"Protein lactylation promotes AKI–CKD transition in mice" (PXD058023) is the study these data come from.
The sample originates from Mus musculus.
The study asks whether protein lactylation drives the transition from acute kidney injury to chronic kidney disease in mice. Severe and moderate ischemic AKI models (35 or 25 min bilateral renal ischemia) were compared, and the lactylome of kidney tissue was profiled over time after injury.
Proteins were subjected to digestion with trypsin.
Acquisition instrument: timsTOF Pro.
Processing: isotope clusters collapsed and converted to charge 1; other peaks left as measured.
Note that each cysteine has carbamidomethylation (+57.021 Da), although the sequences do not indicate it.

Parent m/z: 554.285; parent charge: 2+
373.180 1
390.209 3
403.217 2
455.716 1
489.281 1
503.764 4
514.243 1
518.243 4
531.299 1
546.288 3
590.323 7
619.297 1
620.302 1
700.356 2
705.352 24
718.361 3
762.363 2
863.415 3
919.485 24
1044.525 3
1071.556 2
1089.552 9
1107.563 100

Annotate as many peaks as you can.
y3-NH3 (373.18); y3 (390.21); b3 (403.22); y4 (489.28); y8(2+) (503.76); b4 (518.24); y5 (590.32); b5 (619.30); b6-H2O (700.36); y6 (705.35); b6 (718.36); y7 (919.49); precursor (1107.56)

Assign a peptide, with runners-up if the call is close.
TSK(hib)DTVSQR (highly likely)

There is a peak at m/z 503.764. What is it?
That's y8(2+) at m/z 503.764, in other words the last 8 residues (SKDTVSQR), charge 2+.